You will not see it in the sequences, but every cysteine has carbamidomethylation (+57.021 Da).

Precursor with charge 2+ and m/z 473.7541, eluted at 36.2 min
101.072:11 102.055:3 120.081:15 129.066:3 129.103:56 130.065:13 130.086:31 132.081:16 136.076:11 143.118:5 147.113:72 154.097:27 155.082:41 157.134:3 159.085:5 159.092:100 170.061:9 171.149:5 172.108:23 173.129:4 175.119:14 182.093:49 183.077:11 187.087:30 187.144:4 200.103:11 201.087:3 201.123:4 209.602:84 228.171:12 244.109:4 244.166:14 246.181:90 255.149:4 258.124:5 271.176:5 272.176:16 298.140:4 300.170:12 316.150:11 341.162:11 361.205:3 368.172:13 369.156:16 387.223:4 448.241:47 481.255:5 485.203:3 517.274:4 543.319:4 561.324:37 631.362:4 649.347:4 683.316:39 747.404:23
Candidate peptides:
  QAWLSDVK - 99%
Mods: none
Matched intensity: 67%
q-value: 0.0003
Neutral mass: 945.494 Da
Order taken from the database: Q1-A2
Ions assigned:
m/z 101.072: a1+
m/z 129.103: y1-H2O+
m/z 130.086: y1-NH3+
m/z 147.113: y1+
m/z 159.092: immonium W
m/z 172.108: a2+
m/z 173.129: internal LS-CO
m/z 182.093: b2-H2O+
m/z 183.077: b2-NH3+
m/z 200.103: b2+
m/z 201.123: internal LS
m/z 228.171: y2-H2O+
m/z 246.181: y2+
m/z 258.124: internal AW
m/z 272.176: internal WL-CO
m/z 298.140: internal LSD-H2O
m/z 300.170: internal WL
m/z 316.150: internal LSD
m/z 361.205: y3+
m/z 368.172: b3-H2O+
m/z 369.156: b3-NH3+
m/z 448.241: y4+
m/z 481.255: b4-H2O+
m/z 543.319: y5-H2O+
m/z 561.324: y5+
m/z 683.316: b6-H2O+
m/z 747.404: y6+

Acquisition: Source organism: Macrostomum lignano. The study identifies the proteins behind temporary adhesion in the flatworm Macrostomum lignano. Adhesive footprints from intact and tail-amputated worms, deglycosylated tail tissue, and lectin PNA pull-downs with blocked-lectin controls were analysed by LC-MS/MS after digestion with different proteases. Conditions of this sample: strain: DV1; material: tail tissue; extract: deglycosylated. enzyme=trypsin. Fragmentation: HCD; instrument: Q Exactive.